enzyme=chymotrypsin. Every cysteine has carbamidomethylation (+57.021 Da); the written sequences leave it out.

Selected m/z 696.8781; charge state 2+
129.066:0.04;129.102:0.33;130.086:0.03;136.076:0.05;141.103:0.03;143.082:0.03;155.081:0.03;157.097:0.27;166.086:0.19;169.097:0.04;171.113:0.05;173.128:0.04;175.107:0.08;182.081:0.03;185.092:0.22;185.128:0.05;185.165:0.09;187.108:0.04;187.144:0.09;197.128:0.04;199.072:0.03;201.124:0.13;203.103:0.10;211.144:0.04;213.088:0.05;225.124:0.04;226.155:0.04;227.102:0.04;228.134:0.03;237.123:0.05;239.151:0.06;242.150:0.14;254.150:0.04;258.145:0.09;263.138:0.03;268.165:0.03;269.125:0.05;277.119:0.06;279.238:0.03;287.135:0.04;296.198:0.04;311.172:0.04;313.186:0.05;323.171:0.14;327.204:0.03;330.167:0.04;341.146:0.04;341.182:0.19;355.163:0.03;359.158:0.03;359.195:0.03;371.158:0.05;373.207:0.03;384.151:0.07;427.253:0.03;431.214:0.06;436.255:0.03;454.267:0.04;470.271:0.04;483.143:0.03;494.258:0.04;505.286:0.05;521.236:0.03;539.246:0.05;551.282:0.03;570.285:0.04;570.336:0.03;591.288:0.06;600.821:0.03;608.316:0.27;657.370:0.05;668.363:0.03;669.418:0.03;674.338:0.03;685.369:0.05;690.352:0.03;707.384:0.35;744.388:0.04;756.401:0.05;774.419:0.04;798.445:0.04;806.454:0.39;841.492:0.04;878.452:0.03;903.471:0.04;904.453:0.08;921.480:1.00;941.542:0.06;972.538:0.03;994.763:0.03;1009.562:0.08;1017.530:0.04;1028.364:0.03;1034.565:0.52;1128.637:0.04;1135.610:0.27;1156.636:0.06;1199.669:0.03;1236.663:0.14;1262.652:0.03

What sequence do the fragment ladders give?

A precursor at m/z 696.8781 with charge 2+ means a neutral mass of 1391.742 Da.

Series: y; read from: C-terminus; start: water plus a proton (19.018):
y1 166.086: +147.068 = F
y2 237.123: +71.037 = A
y? 608.316: +371.193 = residues left unassigned
y? 707.384: +99.068 = V
y? 806.454: +99.070 = V
y? 921.480: +115.026 = D
y? 1034.565: +113.085 = L/I
y? 1135.610: +101.045 = T
y? 1236.663: +101.053 = T
From the last y ion up to MH+: 156.09 = possibly R, or G + V

b ions read from the N-terminal end; the starting point is a proton (1.007):
b? 157.097: +156.090 = possibly R, or G + V
b? 258.145: +101.048 = T
b? 359.195: +101.050 = T
b? 941.542: +582.347 = residues left unassigned
b? 1156.636: +215.094 = possibly N + T, or Q + S
Delta mass, final b ion to full peptide (MH+ minus water): 218.10 = possibly A + F

b 941.542 plus y 608.316 differs from the neutral mass plus two protons by 156.10 = R

So far the sequence reads [156.090]TTLDVVR[215.094]AF, with masses in place of the unread parts. Leu and Ile weigh the same, so both are written L.

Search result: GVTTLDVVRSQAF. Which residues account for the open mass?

156.090 Da is GV, whose residues add up to 156.090.
215.094 Da is SQ, whose residues add up to 215.091.
Calculated mass 1391.741 Da; observed 1391.742 Da.

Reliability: 99%
Fragment matches:
129.10,a2
157.10,b2
166.09,y1
173.13,int. VT-CO
175.11,int. TT-CO
185.09,int. TT-H2O
201.12,int. VT
203.10,int. TT
237.12,y2
258.15,b3
269.13,int. SQA-H2O
287.14,int. SQA
330.17,int. TLD
341.18,b4-H2O
359.20,b4
427.25,int. LDVV
431.21,int. TTLD
454.27,b5-H2O
470.27,int. DVVR
591.29,y5-NH3
608.32,y5
668.36,y12++
690.35,y6-NH3
707.38,y6
806.45,y7
903.47,y8-H2O
904.45,y8-NH3
921.48,y8
941.54,b9
1017.53,y9-NH3
1034.57,y9
1128.64,a11
1135.61,y10
1156.64,b11
1236.66,y11